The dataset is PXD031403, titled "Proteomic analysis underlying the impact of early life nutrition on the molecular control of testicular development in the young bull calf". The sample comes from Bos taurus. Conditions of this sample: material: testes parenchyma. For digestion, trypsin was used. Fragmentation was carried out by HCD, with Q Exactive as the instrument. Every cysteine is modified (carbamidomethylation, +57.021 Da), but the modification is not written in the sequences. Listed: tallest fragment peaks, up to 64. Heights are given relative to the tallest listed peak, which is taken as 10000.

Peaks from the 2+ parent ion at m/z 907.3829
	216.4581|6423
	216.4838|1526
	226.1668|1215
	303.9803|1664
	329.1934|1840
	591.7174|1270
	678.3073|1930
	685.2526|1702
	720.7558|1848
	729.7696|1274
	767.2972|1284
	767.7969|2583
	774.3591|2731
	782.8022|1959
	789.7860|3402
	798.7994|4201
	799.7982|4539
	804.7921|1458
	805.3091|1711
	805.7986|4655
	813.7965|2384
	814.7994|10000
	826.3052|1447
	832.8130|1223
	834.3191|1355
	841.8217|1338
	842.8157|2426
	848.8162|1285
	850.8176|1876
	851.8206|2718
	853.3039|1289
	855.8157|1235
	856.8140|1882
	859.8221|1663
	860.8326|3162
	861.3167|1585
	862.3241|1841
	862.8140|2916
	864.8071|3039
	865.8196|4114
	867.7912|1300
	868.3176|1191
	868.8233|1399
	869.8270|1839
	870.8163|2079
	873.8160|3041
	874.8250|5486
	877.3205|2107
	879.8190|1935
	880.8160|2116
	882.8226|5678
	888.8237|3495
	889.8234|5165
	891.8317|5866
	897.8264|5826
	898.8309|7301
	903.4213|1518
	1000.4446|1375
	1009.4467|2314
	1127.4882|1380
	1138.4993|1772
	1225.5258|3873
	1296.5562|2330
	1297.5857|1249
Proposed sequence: EESTAASETTEGSQGDSK
Confidence in the match: probable, 90%
Elemental formula: C69H112N20O37; Explained intensity: 8%; Cleavages seen: 5 of 17; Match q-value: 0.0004; Protein match: histone acetyltransferase (CREBBP, F1MD32); Position in protein: 1579-1596; Protein's organism: Bos taurus; Neutral mass: 1812.751 Da; Order not fixed by the main ion series: E1-A5, T9-E11, G12-K18
What each peak is:
	216.4581|6423 = ?
	216.4838|1526 = ?
	226.1668|1215 = ?
	303.9803|1664 = ?
	329.1934|1840 = ?
	591.7174|1270 = ?
	678.3073|1930 = y_7
	685.2526|1702 = ?
	720.7558|1848 = ?
	729.7696|1274 = ?
	767.2972|1284 = ?
	767.7969|2583 = ?
	774.3591|2731 = ?
	782.8022|1959 = ?
	789.7860|3402 = ?
	798.7994|4201 = ?
	799.7982|4539 = ?
	804.7921|1458 = ?
	805.3091|1711 = b_8
	805.7986|4655 = ?
	813.7965|2384 = ?
	814.7994|10000 = ?
	826.3052|1447 = ?
	832.8130|1223 = ?
	834.3191|1355 = ?
	841.8217|1338 = ?
	842.8157|2426 = ?
	848.8162|1285 = ?
	850.8176|1876 = ?
	851.8206|2718 = ?
	853.3039|1289 = ?
	855.8157|1235 = ?
	856.8140|1882 = ?
	859.8221|1663 = ?
	860.8326|3162 = ?
	861.3167|1585 = ?
	862.3241|1841 = ?
	862.8140|2916 = ?
	864.8071|3039 = ?
	865.8196|4114 = ?
	867.7912|1300 = ?
	868.3176|1191 = ?
	868.8233|1399 = ?
	869.8270|1839 = ?
	870.8163|2079 = ?
	873.8160|3041 = ?
	874.8250|5486 = ?
	877.3205|2107 = ?
	879.8190|1935 = ?
	880.8160|2116 = ?
	882.8226|5678 = ?
	888.8237|3495 = ?
	889.8234|5165 = ?
	891.8317|5866 = ?
	897.8264|5826 = ?
	898.8309|7301 = ?
	903.4213|1518 = ?
	1000.4446|1375 = ?
	1009.4467|2314 = y_10
	1127.4882|1380 = ?
	1138.4993|1772 = y_11
	1225.5258|3873 = y_12
	1296.5562|2330 = y_13
	1297.5857|1249 = ?